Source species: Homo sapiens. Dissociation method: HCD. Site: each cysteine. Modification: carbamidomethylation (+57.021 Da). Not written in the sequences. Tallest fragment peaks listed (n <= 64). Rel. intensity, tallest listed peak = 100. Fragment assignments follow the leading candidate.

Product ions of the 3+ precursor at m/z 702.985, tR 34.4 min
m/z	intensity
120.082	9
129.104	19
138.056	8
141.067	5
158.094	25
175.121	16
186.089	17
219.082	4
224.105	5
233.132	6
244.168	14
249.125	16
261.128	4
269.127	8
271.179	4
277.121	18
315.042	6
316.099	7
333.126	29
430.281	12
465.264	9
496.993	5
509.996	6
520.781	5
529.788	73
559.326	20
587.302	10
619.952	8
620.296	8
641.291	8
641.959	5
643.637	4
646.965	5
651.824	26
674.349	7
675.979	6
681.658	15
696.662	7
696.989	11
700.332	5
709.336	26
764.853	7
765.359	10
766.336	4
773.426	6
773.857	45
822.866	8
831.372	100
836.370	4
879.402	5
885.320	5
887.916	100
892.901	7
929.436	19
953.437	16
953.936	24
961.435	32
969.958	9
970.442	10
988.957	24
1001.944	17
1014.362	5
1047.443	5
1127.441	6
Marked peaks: 175.121 is y1, 430.281 is y4, 559.326 is y5, 674.349 is y6, 773.426 is y7, 465.264 is y8^2+, 529.788 is y9^2+, 587.302 is y10^2+, 651.824 is y11^2+, 709.336 is y12^2+, 773.857 is y13^2+, 831.372 is y14^2+, 887.916 is y15^2+, 961.435 is y16^2+, 641.291 is y16^3+, 186.089 is b2, 333.126 is b3, 271.179 is y2-NH3, 520.781 is y9-H2O^2+, 700.332 is y12-H2O^2+, 764.853 is y13-H2O^2+, 822.866 is y14-NH3^2+, 879.402 is y15-NH3^2+, 929.436 is y16-CH4SO^2+, 269.127 is b3-CH4SO, 316.099 is b3-NH3, 158.094 is a2, 681.658 is parent-CH4SO^3+, 696.989 is parent-H2O^3+, 219.082 is AM(ox) internal, 233.132 is M(ox)L-CO internal, 261.128 is M(ox)L internal, 765.359 is y13-H2O^2+ iso1
Putative peptide: NAM(ox)LDEDEDERVDEAALR (near certain)
Modified residues: oxidation on M3; Formula: C83H135N25O37S; Backbone bonds with an ion: 14 of 17; Observed mass: 2105.933 Da; Order not fixed by the main ion series: N1-A2, A15-L17